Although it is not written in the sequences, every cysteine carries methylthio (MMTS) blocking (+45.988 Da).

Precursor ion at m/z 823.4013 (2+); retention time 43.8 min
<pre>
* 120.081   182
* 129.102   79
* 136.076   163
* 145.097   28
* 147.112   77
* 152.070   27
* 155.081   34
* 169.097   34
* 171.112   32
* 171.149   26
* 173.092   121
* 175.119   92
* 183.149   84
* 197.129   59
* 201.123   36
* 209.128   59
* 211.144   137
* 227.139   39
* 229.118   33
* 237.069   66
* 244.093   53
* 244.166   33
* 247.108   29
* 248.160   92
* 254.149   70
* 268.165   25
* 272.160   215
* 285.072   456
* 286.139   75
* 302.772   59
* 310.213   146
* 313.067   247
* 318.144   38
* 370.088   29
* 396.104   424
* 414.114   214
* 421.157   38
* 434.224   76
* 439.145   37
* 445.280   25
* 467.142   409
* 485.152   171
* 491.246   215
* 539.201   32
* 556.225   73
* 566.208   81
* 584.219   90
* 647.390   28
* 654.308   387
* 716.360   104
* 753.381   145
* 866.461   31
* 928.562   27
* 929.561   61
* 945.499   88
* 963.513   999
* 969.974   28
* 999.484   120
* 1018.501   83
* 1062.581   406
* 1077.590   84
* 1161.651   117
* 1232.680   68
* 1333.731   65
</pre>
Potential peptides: {"CYTAVVPLVYGGETK": "99%"}
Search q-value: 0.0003 | Organism: Homo sapiens | Order not shown by the fragments: C1-Y2, G12-E13
Peak annotations: 147.112 y1 +K, 248.160 y2 +T, 434.224 y4 +GE, 491.246 y5 +G, 654.308 y6 +Y, 753.381 y7 +V, 866.461 y8 +L, 963.513 y9 +P, 1062.581 y10 +V, 1161.651 y11 +V, 1232.680 y12 +A, 1333.731 y13 +T, 313.067 b2 +CY, 414.114 b3 +T, 485.152 b4 +A, 584.219 b5 +V, 129.102 y1-H2O, 945.499 y9-H2O, 396.104 b3-H2O, 467.142 b4-H2O, 566.208 b5-H2O, 285.072 a2, 556.225 a5, 145.097 internal-TA-CO, 155.081 internal-TA-H2O, 171.112 internal-AV, 173.092 internal-TA, 183.149 internal-PL-CO, 197.129 internal-VP, 211.144 internal-PL, 244.093 internal-GGE, 254.149 internal-TAV-H2O, 272.160 internal-TAV, 310.213 internal-VPL, 136.076 imm Y

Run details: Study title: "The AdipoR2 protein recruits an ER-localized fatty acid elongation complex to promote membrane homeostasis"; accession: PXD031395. Species listed for the study: Caenorhabditis elegans and Homo sapiens. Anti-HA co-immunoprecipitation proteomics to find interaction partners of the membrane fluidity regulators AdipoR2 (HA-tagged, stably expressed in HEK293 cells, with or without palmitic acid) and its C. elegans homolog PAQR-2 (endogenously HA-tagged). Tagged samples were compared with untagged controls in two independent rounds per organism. Sample details: strain: HEK293; material: cells; genotype: HA::AdipoR2 stable expression; extract: anti-HA immunoprecipitate; method: Q Exactive HF, HCD. The proteins were cleaved with trypsin. Acquired with HCD fragmentation.